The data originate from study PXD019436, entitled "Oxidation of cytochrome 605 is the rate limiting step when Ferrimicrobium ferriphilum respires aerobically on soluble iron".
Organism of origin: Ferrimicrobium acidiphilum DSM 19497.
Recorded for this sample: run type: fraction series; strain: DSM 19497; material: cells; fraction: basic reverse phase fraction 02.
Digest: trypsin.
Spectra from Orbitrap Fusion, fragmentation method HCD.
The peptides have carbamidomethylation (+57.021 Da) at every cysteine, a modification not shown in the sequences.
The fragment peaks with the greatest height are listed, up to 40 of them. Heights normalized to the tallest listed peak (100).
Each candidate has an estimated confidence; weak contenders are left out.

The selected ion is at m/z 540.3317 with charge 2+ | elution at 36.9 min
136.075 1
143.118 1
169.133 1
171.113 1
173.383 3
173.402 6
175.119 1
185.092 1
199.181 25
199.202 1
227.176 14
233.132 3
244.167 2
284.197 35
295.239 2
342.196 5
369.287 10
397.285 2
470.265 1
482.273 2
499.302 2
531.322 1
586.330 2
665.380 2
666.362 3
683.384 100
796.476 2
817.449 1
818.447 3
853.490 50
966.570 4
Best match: IIGLPSPNLR
Probability: 0.99
Chemical formula: C49H86N14O13 | Precursor mass error: -1.0 ppm | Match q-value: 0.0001 | Organism: Ferrimicrobium acidiphilum | Measured neutral mass: 1078.649 Da | Order not shown by the fragments: P7-L9
Peaks accounted for:
136.075 1 none
143.118 1 int(IG-CO)
169.133 1 none
171.113 1 int(IG)
173.383 3 none
173.402 6 none
175.119 1 y1
185.092 1 int(PS)
199.181 25 a2
199.202 1 none
227.176 14 b2
233.132 3 none
244.167 2 none
284.197 35 b3
295.239 2 none
342.196 5 y6++
369.287 10 a4
397.285 2 b4
470.265 1 none
482.273 2 y4-NH3
499.302 2 y4
531.322 1 prec-H2O++
586.330 2 y5
665.380 2 y6-H2O
666.362 3 y6-NH3
683.384 100 y6
796.476 2 y7
817.449 1 none
818.447 3 none
853.490 50 y8
966.570 4 y9